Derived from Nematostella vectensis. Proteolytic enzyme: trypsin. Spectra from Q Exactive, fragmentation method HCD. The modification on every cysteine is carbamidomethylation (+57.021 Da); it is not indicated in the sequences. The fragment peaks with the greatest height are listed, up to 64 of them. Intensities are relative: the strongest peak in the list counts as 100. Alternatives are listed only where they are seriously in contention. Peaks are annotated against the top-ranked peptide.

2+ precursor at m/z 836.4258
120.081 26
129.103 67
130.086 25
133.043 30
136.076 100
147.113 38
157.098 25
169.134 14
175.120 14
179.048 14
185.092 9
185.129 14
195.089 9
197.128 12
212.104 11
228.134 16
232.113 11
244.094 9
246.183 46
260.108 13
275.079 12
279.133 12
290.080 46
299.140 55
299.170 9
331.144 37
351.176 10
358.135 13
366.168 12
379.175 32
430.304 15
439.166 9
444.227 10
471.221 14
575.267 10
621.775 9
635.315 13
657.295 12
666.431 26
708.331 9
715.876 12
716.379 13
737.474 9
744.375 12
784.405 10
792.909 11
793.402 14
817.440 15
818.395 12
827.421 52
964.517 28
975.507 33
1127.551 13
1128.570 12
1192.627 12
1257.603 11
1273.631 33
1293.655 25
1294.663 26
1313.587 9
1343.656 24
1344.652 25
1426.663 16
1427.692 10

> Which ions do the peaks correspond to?
147.113 y1; 246.183 y2; 430.304 y4; 817.440 y8; 964.517 y9; 1192.627 y11; 1293.655 y12; 715.876 y13 2+; 744.375 y14 2+; 792.909 y15 2+; 185.092 b2; 379.175 b4; 708.331 b7; 621.775 b12 2+; 1313.587 b13; 657.295 b13 2+; 1426.663 b14; 129.103 y1-H2O; 130.086 y1-NH3; 784.405 y15-NH3 2+; 157.098 a2; 827.421 precursor-H2O 2+; 120.081 immonium F; 716.379 y13 2+ 13C; 1294.663 y12 13C

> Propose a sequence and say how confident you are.
SPGHTDLFGQSDAIVK
Certainty: confident

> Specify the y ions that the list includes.
y1, y2, y4, y8, y9, y11, y12, y13, y14 and y15.

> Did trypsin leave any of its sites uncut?
None present.

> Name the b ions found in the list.
b2, b4, b7, b12, b13 and b14.

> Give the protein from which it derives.
Coatomer subunit alpha (NEMVEDRAFT_v1g187173, A7S9A4), residues 185 to 200.